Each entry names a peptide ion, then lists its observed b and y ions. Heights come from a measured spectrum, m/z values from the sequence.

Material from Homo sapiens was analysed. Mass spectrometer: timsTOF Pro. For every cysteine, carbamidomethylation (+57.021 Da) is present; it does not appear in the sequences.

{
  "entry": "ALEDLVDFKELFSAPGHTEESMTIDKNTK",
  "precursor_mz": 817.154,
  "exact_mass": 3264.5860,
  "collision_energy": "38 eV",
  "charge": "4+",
  "peak_list": [[429.198,661,"b4"],[490.298,726,"y4"],[519.268,597,"y9++"],[542.282,605,"b5"],[605.325,629,"y5"],[637.337,693,"b11++"],[641.350,1000,"b6"],[698.835,887,"y12++"],[718.409,541,"y6"],[754.388,492,"b13++"],[756.377,371,"b7"],[767.364,734,"y13++"],[819.457,323,"y7"],[844.401,500,"y15++"],[923.436,347,"y17++"],[950.498,427,"y8"],[996.970,645,"y18++"],[1037.530,669,"y9"],[1118.034,879,"y20++"],[1160.583,791,"b10"],[1166.572,73,"y10"],[1295.615,419,"y11"]]
}

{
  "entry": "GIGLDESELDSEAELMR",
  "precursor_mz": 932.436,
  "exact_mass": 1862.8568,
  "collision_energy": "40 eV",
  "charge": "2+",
  "peak_list": [[548.286,1000,"y4"],[585.288,610,"b6"],[672.320,880,"b7"],[748.366,570,"y6"],[835.398,260,"y7"],[914.447,620,"b9"],[950.425,460,"y8"],[1063.509,220,"y9"],[1279.583,370,"y11"]]
}

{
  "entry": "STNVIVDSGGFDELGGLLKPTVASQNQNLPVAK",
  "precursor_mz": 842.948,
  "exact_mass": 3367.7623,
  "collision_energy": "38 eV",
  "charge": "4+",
  "peak_list": [[303.130,697,"b3"],[402.198,624,"b4"],[414.271,624,"y4"],[442.253,495,"y8++"],[506.283,881,"y9++"],[515.282,486,"b5"],[729.378,596,"b7"],[733.902,1000,"y14++"],[769.457,835,"y7"],[854.491,890,"y16++"],[930.453,486,"b10"],[968.055,550,"y19++"],[1024.597,239,"y20++"],[1268.696,532,"y12"]]
}

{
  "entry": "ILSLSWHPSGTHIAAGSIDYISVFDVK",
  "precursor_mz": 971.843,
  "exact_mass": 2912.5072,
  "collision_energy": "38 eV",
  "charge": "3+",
  "peak_list": [[314.207,821,"b3"],[427.292,400,"b4"],[514.324,469,"b5"],[607.345,503,"y5"],[700.403,400,"b6"],[972.502,1000,"b19++"],[1078.568,517,"b10"],[1200.603,338,"y22++"],[1244.119,469,"y23++"],[1342.689,524,"y12"]]
}

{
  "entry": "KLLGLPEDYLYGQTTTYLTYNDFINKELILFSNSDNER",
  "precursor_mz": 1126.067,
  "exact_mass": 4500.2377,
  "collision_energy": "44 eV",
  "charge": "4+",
  "peak_list": [[355.270,502,"b3"],[525.376,369,"b5"],[533.231,369,"y4"],[541.249,487,"y9++"],[620.263,518,"y5"],[734.306,292,"y6"],[745.898,513,"b13++"],[821.338,200,"y7"],[846.946,508,"b15++"],[866.498,467,"b8"],[897.470,1000,"b16++"],[968.407,313,"y8"],[1029.562,261,"b9"],[1081.491,349,"y9"],[1086.067,277,"b19++"],[1142.646,149,"b10"],[1194.575,256,"y10"],[1273.132,344,"y21++"],[1355.668,226,"b23++"]]
}

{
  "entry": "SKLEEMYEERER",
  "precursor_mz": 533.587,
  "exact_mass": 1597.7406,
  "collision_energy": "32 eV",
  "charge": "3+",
  "peak_list": [[295.156,486,"y4++"],[304.162,448,"y2"],[329.218,103,"b3"],[506.729,355,"y7++"],[571.251,505,"y8++"],[635.772,1000,"y9++"],[692.314,715,"y10++"],[718.344,192,"b6"],[718.348,323,"y5"],[1012.452,150,"y7"]]
}

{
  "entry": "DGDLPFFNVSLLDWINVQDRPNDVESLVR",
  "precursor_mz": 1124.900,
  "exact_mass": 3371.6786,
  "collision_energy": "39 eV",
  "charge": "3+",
  "peak_list": [[288.083,776,"b3"],[401.167,654,"b4"],[645.288,720,"b6"],[792.356,393,"b7"],[820.921,916,"y14++"],[906.399,93,"b8"],[1005.468,617,"b9"],[1184.638,1000,"y10"],[1291.172,327,"y22++"],[1433.695,505,"b13"]]
}

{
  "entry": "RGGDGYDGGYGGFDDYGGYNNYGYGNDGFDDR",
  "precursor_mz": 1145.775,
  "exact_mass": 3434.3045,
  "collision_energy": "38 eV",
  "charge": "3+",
  "peak_list": [[405.173,771,"y3"],[895.354,879,"y8"],[1022.391,458,"b20++"],[1058.417,1000,"y9"],[1079.412,554,"b21++"],[1112.439,554,"b12"],[1115.439,434,"y10"],[1160.944,795,"b22++"],[1299.497,832,"b25++"]]
}

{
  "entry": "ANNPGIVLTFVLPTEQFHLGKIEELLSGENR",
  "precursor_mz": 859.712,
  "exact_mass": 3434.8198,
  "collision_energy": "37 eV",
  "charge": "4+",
  "peak_list": [[300.130,330,"b3"],[580.301,238,"y10++"],[644.349,257,"y11++"],[666.357,248,"b7"],[779.441,209,"b8"],[1046.511,277,"y9"],[1046.565,505,"b19++"],[1099.066,1000,"y19++"],[1159.595,374,"y10"],[1344.712,151,"y12"],[1385.742,350,"y24++"],[1520.329,97,"y27++"]]
}

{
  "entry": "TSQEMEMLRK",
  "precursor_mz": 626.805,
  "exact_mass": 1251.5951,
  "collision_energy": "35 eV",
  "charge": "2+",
  "peak_list": [[317.146,770,"b3"],[416.298,1000,"y3"],[547.338,586,"y4"],[676.381,954,"y5"],[807.422,609,"y6"],[936.464,621,"y7"],[1064.523,1000,"y8"]]
}

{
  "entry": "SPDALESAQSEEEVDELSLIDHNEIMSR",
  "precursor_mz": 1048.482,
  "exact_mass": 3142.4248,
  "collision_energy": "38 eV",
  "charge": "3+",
  "peak_list": [[300.119,888,"b3"],[484.240,261,"b5"],[613.283,410,"b6"],[700.315,552,"b7"],[771.352,291,"b8"],[950.459,948,"y16++"],[1114.531,470,"y9"],[1123.018,1000,"y19++"],[1187.047,963,"y20++"],[1266.082,515,"y22++"],[1422.664,284,"y25++"]]
}